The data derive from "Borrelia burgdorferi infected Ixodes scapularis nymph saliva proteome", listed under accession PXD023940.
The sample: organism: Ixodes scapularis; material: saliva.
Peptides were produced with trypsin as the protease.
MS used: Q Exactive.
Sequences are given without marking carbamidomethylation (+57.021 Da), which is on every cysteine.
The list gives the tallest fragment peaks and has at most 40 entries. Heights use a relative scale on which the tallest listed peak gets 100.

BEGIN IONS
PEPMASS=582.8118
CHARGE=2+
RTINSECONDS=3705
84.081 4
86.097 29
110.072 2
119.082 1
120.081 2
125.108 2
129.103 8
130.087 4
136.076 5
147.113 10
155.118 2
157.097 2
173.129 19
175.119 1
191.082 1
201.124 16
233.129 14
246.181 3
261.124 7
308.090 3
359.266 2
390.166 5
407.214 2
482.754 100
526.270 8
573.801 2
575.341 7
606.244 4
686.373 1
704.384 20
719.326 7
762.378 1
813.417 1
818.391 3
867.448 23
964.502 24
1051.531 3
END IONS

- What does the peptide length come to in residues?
  10 residues.

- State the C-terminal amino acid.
  Lysine (K).

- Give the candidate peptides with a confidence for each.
  LSPYESELVK, probability 0.99

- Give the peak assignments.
  84.081 is K-NH3 immonium | 86.097 is L/I immonium | 129.103 is y1-H2O | 130.087 is y1-NH3 | 136.076 is Y immonium | 147.113 is y1 | 173.129 is a2 | 201.124 is b2 | 233.129 is int(PY-CO) | 246.181 is y2 | 261.124 is int(PY) | 359.266 is y3 | 390.166 is int(PYE) | 482.754 is y8++ | 526.270 is y9++ | 573.801 is p-H2O++ | 575.341 is y5 | 606.244 is int(PYESE) | 686.373 is y6-H2O | 704.384 is y6 | 719.326 is int(PYESEL) | 867.448 is y7 | 964.502 is y8 | 1051.531 is y9

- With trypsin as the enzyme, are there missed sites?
  Missed sites: 0.